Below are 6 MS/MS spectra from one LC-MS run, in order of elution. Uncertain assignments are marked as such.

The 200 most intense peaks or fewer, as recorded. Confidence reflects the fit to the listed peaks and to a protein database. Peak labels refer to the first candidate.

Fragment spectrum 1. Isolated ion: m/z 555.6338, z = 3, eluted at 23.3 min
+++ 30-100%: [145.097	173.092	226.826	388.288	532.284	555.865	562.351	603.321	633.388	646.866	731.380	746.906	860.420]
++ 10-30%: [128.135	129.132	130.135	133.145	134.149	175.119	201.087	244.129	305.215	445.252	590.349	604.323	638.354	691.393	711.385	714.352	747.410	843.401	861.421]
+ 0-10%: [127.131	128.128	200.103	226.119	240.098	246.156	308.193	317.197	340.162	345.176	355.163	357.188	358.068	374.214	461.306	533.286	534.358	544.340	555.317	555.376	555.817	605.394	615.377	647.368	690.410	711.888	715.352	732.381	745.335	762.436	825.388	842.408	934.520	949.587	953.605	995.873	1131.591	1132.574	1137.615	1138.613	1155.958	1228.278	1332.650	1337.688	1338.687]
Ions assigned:
y6+: 603.321
b2+: 173.092
y7+: 731.380
y5+: 532.284
y8+: 860.420
a2+: 145.097
y9++: 646.866
internal EK[+304.2071]: 562.351
y11++: 746.906
internal AEK[+304.2071]: 633.388
tag ion: 305.215
y10++: 711.385
y4+: 445.252
y7-NH3+: 714.352
b3+: 244.129
tag reporter: 134.149
internal AE: 201.087
tag reporter: 128.135
y6+ isotope: 604.323
tag reporter: 130.135
y9-NH3++: 638.354
y8+ isotope: 861.421
tag reporter: 129.132
y1+: 175.119
y11++ isotope: 747.410
tag reporter: 133.145
y8-NH3+: 843.401
internal EK[+304.2071]E: 691.393
internal EK[+304.2071]-H2O: 544.340
tag reporter: 127.131
internal K[+304.2071]EQ: 690.410
tag reporter: 128.128
y3-NH3+: 357.188
y5+ isotope: 533.286
y3+: 374.214
y7+ isotope: 732.381
y2+: 246.156
y9++ isotope: 647.368
y8-H2O+: 842.408
internal AEK[+304.2071]E: 762.436
y10++ isotope: 711.888
internal EK[+304.2071]-CO: 534.358
y7-NH3+ isotope: 715.352
internal QA: 200.103
internal AEK[+304.2071]-H2O: 615.377
b4-H2O+: 355.163
b6+: 934.520
b3-H2O+: 226.119
What it could be:
* TAAEK[+304.2071]EQASAQAR: almost certain

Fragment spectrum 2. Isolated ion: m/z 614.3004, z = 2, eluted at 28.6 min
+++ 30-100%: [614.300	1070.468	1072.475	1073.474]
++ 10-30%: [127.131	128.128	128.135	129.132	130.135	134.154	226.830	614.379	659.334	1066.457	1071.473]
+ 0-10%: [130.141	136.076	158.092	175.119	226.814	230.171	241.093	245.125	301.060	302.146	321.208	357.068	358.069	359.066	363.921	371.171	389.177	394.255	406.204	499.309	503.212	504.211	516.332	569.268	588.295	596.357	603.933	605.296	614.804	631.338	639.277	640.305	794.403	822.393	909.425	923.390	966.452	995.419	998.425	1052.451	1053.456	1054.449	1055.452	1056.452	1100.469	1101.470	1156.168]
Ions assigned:
precursor++: 614.300
tag reporter: 130.135
tag reporter: 127.131
tag reporter: 128.135
tag reporter: 128.128
tag reporter: 129.132
b4+: 659.334
tag reporter: 134.154
tag reporter: 130.141
precursor++ isotope: 614.804
b5+: 822.393
y1+: 175.119
y6+: 640.305
a4+: 631.338
precursor-H2O++: 605.296
imm(Y): 136.076
b6+: 909.425
a5+: 794.403
y4-NH3+: 389.177
b7+: 966.452
y1-NH3+: 158.092
y4+: 406.204
y3-NH3+: 302.146
y2-NH3+: 245.125
y5+: 569.268
b3+: 588.295
What it could be:
* [+304.2071]-GD[-18.0106]EAYSGSR: about even
* [+304.2071]-GDE[-18.0106]AYSGSR: less likely
Localization is not certain.

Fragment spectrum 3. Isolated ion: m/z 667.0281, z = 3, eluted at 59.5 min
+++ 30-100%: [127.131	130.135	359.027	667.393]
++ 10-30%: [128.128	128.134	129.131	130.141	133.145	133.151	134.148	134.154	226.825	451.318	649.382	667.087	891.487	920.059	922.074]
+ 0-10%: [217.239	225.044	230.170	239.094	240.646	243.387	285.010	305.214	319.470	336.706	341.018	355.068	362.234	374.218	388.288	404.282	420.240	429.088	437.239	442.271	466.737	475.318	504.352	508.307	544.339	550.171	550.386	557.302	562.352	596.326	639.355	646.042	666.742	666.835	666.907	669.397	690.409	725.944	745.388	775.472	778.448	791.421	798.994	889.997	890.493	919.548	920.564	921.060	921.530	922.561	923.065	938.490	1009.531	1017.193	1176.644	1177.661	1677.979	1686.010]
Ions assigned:
tag reporter: 127.131
tag reporter: 130.135
tag reporter: 129.131
tag reporter: 128.128
tag reporter: 128.134
tag reporter: 130.141
y1+: 451.318
tag reporter: 133.145
tag reporter: 134.154
tag reporter: 134.148
b7+: 891.487
tag reporter: 133.151
y5+: 938.490
tag ion: 305.214
b2+: 475.318
b3+: 562.352
y4+: 791.421
b4+: 690.409
y6+: 1009.531
b3-H2O+: 544.339
b1+: 362.234
What it could be:
* [+304.2071]-GLSQGSGVAFD[-18.0106]NEK[+304.2071]: about even
* [+304.2071]-GLSQGSGVAFDNE[-18.0106]K[+304.2071]: about even
Localization is not certain.

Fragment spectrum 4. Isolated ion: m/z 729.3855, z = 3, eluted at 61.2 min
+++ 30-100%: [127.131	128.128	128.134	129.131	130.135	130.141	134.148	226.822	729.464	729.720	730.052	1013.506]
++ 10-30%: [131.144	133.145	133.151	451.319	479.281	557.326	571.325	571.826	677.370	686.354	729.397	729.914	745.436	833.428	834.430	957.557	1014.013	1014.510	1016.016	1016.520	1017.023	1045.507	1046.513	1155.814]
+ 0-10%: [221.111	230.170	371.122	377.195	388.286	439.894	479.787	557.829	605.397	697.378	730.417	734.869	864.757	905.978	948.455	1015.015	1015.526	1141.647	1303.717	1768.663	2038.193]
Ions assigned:
tag reporter: 128.134
tag reporter: 130.135
tag reporter: 127.131
tag reporter: 128.128
tag reporter: 134.148
tag reporter: 130.141
tag reporter: 129.131
tag reporter: 133.145
tag reporter: 133.151
y10+: 1045.507
y8+: 833.428
tag reporter: 131.144
y8+ isotope: 834.430
b7++: 571.325
y10+ isotope: 1046.513
b9++: 677.370
b5++: 479.281
b5+: 957.557
y9+: 948.455
b7+: 1141.647
y3+: 377.195
b5++ isotope: 479.787
What it could be:
* [+304.2071]-RPWVNPSPN[+0.9840]AASLNMAR: highly likely

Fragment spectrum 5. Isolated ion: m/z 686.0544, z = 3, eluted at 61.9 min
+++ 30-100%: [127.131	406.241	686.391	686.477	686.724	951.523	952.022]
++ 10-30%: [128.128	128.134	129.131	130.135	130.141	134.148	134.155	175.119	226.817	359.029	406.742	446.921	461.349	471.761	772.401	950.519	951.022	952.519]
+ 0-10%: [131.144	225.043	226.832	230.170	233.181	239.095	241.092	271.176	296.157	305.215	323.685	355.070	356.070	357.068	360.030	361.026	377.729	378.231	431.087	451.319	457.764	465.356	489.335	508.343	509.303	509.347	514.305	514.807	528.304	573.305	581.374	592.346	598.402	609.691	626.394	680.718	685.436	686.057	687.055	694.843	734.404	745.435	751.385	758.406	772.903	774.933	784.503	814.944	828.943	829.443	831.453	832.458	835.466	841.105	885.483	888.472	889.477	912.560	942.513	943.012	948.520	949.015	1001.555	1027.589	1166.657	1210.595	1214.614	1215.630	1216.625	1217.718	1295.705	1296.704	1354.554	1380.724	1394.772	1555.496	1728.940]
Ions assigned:
tag reporter: 127.131
b5++: 406.241
tag reporter: 128.134
tag reporter: 130.135
tag reporter: 129.131
tag reporter: 128.128
tag reporter: 130.141
tag reporter: 134.155
b5++ isotope: 406.742
b6++: 471.761
tag reporter: 134.148
y1+: 451.319
tag reporter: 131.144
y6+: 888.472
b6+: 942.513
b4++: 377.729
tag ion: 305.215
y7+: 1001.555
y5+: 831.453
b2+: 489.335
b3+: 626.394
b4++ isotope: 378.231
y6+ isotope: 889.477
y5+ isotope: 832.458
precursor+++: 686.057
b7++: 528.304
y4+: 734.404
a3+: 598.402
What it could be:
* [+304.2071]-LAHQGMILGPD[-18.0106]GEK[+304.2071]: about even
* [+304.2071]-LAHQGMILGPDGE[-18.0106]K[+304.2071]: less likely
Localization is not certain.

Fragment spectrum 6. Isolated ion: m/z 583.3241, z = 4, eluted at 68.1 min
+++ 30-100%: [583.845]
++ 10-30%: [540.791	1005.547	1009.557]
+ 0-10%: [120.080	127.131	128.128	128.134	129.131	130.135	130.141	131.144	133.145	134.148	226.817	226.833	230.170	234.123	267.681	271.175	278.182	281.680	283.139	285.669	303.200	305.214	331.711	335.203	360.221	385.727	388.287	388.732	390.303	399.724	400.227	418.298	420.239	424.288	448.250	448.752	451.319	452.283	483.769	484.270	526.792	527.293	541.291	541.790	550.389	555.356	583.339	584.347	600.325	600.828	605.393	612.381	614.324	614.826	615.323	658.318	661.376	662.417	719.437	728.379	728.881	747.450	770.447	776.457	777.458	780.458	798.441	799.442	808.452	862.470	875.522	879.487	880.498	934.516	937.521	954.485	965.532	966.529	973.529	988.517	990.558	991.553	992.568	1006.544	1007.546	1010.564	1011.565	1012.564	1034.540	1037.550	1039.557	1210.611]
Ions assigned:
b8++: 540.791
b5++: 399.724
b9++: 614.324
y1+: 451.319
b8++ isotope: 541.291
y6+: 776.457
b5+: 798.441
tag reporter: 130.135
tag reporter: 127.131
tag reporter: 130.141
tag reporter: 129.131
b6++: 448.250
b7++: 483.769
tag reporter: 128.134
tag reporter: 133.145
tag reporter: 128.128
b1+: 418.298
imm(F): 120.080
b9++ isotope: 614.826
tag reporter: 134.148
b11++: 728.379
y6++: 388.732
tag reporter: 131.144
y4++: 331.711
y5+: 719.437
b11++ isotope: 728.881
tag ion: 305.214
internal PAN: 283.139
b7++ isotope: 484.270
y6+ isotope: 777.458
b5++ isotope: 400.227
y5++: 360.221
y3++: 303.200
y4+: 662.417
b5+ isotope: 799.442
b4++: 335.203
b6++ isotope: 448.752
y3+: 605.393
b8++ 2nd isotope: 541.790
b2+: 555.356
y8+: 990.558
internal PANFLD: 658.318
a5+: 770.447
y2++: 267.681
b7+: 966.529
a1+: 390.303
b9++ 2nd isotope: 615.323
y8+ isotope: 991.553
y7+: 875.522
b3+: 612.381
b2++: 278.182
y8-NH3+: 973.529
b9-NH3+: 1210.611
What it could be:
* [+304.2071]-LHGGEPANFLDVGGGAT[-18.0106]K[+304.2071]: highly likely

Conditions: Protease used: trypsin. Recorded on Orbitrap Fusion Lumos.